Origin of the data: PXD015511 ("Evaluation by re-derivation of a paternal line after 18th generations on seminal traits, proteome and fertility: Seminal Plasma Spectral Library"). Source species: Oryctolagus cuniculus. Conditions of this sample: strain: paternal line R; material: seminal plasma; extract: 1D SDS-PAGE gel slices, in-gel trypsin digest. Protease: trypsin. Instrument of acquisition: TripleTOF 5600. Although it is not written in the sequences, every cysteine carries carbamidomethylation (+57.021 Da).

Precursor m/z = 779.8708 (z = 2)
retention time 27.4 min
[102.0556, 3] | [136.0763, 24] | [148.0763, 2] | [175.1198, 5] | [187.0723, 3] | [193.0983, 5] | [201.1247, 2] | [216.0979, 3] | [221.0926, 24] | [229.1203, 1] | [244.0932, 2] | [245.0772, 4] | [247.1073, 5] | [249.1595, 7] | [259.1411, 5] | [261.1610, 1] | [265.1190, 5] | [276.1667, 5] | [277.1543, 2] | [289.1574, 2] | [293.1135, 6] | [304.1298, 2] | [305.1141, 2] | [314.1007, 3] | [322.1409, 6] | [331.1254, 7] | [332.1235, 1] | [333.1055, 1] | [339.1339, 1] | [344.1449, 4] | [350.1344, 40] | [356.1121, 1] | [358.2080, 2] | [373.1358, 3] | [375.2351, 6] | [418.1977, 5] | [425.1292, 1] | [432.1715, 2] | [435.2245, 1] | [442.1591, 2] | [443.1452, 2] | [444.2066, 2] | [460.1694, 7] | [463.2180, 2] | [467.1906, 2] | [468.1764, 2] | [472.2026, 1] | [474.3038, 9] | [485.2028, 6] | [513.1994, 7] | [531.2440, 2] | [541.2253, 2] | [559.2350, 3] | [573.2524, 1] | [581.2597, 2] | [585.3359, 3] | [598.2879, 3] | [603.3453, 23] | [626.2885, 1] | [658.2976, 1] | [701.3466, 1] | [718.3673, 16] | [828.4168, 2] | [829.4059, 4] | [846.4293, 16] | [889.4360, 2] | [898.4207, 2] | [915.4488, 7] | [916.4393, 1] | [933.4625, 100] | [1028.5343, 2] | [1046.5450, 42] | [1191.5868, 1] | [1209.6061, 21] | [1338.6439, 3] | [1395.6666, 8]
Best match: YGEYISQDEVVTR (firm)
Modifications: none | Chemical formula: C68H103N17O25 | Mass error: -2.6 ppm | Matched intensity: 90% | Backbone bonds with an ion: 12 of 12 | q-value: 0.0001 | Species: Oryctolagus cuniculus | Order not shown by the fragments: none
Peak identities: 102.0556 imm(E); 136.0763 imm(Y); 175.1198 y1; 187.0723 int GE; 193.0983 a2; 201.1247 int IS; 216.0979 int SQ; 221.0926 b2; 229.1203 int EV; 244.0932 int QD; 245.0772 int DE; 249.1595 int YI-CO; 259.1411 y2-NH3; 265.1190 int EY-CO; 276.1667 y2; 277.1543 int YI; 293.1135 int EY; 322.1409 a3; 331.1254 int SQD; 332.1235 b3-H2O; 344.1449 int DEV; 350.1344 b3; 358.2080 y3-NH3; 373.1358 int QDE; 375.2351 y3; 444.2066 int ISQD; 460.1694 int SQDE; 463.2180 int GEYI; 472.2026 int QDEV; 474.3038 y4; 485.2028 a4; 513.1994 b4; 585.3359 y5-H2O; 598.2879 a5; 603.3453 y5; 626.2885 b5; 701.3466 y6-NH3; 718.3673 y6; 828.4168 y7-H2O; 829.4059 y7-NH3; 846.4293 y7; 915.4488 y8-H2O; 916.4393 y8-NH3; 933.4625 y8; 1028.5343 y9-H2O; 1046.5450 y9; 1191.5868 y10-H2O; 1209.6061 y10; 1338.6439 y11; 1395.6666 y12